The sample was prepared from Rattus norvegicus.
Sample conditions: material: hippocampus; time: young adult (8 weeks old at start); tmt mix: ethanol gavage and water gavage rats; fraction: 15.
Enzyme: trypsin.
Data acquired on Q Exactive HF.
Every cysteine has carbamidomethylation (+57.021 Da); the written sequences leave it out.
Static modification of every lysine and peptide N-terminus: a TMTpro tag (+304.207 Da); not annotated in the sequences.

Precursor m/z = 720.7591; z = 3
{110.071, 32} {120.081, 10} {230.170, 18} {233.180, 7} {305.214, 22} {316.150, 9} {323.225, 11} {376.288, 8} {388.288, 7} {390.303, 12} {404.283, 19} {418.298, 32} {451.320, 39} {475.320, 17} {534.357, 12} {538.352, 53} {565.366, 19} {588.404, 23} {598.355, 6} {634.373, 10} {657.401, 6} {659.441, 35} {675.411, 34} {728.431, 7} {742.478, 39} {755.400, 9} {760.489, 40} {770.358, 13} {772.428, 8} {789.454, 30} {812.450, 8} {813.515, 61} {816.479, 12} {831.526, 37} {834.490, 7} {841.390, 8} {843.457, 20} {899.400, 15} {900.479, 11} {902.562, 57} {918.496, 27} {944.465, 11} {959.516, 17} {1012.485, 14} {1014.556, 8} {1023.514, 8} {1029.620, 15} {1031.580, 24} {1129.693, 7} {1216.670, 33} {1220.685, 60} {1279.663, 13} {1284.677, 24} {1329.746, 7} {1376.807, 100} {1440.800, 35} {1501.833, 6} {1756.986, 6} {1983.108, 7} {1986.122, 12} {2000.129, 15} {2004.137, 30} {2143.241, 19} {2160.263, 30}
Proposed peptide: VALATAAQVLENHSK (confident)
Modifications: only the fixed ones; Formula: C83[13C]14H164N22[15N]4O28; Calculated monoisotopic mass: 2159.2559 Da; Error: -0.2 ppm; Bonds covered: 13 of 14; Source protein: TBC domain-containing protein (Tbc1d22b, A6JJV3); Species: Rattus norvegicus
Marked peaks: 110.071 immonium H, 305.214 intact tag, 376.288 a(1), 404.283 b(1), 451.320 y(1), 475.320 b(2), 538.352 y(2), 588.404 b(3), 657.401 y(3)-H2O, 659.441 b(4), 675.411 y(3), 742.478 b(5)-H2O, 760.489 b(5), 772.428 y(4)-NH3, 789.454 y(4), 813.515 b(6)-H2O, 831.526 b(6), 900.479 y(5)-H2O, 902.562 b(7), 918.496 y(5), 1014.556 y(6)-NH3, 1031.580 y(6), 1129.693 b(9), 1329.746 y(9), 1501.833 y(11), 1756.986 y(14), 2160.263 precursor